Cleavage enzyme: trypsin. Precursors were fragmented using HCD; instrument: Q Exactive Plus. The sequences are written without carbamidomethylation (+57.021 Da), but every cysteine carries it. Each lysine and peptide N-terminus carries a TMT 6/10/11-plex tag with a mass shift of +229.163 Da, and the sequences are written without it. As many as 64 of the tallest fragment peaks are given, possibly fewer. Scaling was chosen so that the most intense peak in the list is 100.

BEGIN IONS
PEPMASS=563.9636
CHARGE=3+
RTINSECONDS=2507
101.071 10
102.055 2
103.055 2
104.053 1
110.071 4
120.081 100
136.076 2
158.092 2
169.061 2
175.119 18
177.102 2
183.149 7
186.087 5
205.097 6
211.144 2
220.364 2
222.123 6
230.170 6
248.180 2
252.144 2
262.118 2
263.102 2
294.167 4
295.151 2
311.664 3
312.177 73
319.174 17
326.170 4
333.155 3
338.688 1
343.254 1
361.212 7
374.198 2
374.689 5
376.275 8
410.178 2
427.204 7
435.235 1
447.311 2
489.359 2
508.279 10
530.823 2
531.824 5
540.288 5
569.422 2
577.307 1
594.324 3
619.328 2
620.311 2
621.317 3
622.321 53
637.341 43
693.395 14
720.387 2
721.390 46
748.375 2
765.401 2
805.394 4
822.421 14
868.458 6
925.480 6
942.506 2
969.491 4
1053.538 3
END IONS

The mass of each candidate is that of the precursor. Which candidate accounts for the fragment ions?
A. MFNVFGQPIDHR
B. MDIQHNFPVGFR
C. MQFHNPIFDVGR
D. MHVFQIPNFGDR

A
Looking at matched b and y ions, we get 16 for A, 2 for B, 2 for C and 2 for D.

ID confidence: 0.99
Fragment matches:
mz,ion
175.119,y1
312.177,y2
427.204,y3
540.288,y4
637.341,y5
319.174,y5++
765.401,y6
822.421,y7
969.491,y8
361.212,b1
508.279,b2
622.321,b3
721.390,b4
868.458,b5
925.480,b6
1053.538,b7
158.092,y1-NH3
294.167,y2-H2O
295.151,y2-NH3
410.178,y3-NH3
619.328,y5-H2O
620.311,y5-NH3
748.375,y6-NH3
374.198,y6-H2O++
374.689,y6-NH3++
805.394,y7-NH3
594.324,a3
693.395,a4
177.102,internal FG-CO
183.149,internal PI-CO
186.087,internal GQ
205.097,internal FG
211.144,internal PI
262.118,internal FN
326.170,internal PID
333.155,internal FGQ
101.071,immonium Q
104.053,immonium M
110.071,immonium H
120.081,immonium F
230.170,intact tag